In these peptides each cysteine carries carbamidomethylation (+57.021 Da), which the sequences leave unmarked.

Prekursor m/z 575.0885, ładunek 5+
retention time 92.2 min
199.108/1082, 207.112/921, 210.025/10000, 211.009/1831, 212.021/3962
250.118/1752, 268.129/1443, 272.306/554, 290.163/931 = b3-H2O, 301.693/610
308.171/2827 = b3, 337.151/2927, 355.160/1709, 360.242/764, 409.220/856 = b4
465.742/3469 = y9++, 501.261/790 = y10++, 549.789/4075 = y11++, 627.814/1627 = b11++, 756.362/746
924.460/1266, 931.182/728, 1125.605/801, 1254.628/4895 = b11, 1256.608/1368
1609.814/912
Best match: GLHTFIRDNAEPTSSFPAPSAATGRDR
Estimated confidence: 60%
Lower-ranked matches: something else (40%)

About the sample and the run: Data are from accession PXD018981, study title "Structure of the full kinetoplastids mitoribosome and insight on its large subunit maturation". Species in the dataset: Leishmania tarentolae and Trypanosoma cruzi cruzi. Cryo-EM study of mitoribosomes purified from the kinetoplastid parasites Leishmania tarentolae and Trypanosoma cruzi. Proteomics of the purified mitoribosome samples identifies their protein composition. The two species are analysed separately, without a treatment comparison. The protease here was trypsin. Mass spectrometer: Q Exactive.